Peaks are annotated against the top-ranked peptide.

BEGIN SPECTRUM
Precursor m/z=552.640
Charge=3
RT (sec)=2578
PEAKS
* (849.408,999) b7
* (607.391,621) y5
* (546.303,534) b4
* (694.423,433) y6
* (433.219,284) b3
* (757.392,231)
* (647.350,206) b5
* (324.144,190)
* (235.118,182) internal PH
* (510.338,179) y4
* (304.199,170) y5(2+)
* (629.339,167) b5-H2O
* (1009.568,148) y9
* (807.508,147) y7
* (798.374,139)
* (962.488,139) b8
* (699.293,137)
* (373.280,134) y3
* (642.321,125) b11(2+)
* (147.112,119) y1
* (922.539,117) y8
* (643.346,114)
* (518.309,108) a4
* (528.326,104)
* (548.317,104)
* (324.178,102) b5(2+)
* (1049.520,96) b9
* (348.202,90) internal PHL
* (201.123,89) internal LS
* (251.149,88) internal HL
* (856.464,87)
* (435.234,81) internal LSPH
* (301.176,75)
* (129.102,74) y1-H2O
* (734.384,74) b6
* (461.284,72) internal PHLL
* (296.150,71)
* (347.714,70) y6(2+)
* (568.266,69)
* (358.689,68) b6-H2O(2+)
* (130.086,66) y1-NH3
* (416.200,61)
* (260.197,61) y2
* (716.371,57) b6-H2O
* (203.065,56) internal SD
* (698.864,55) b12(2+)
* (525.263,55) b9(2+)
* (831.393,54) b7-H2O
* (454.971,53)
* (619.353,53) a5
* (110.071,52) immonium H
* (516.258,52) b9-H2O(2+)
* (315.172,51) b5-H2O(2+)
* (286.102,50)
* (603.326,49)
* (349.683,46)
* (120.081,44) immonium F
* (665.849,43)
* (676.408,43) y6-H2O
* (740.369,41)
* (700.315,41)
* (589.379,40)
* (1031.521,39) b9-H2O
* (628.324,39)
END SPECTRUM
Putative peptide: REFLTSDLSPHLLK [very high, 99%]
Mods: none
Chemical formula: C75H122N20O22
Calculated mass: 1654.9043 Da
Bond coverage: 11 of 13
Source protein: Fibronectin type III domain-containing protein 11 (FNDC11, Q9BVV2)
Position in protein: 49-62
Taxon: Homo sapiens
Observed mass: 1654.898 Da
Order not fixed by the main ion series: R1-F3

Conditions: Organism of origin: Homo sapiens. Fragmentation by HCD.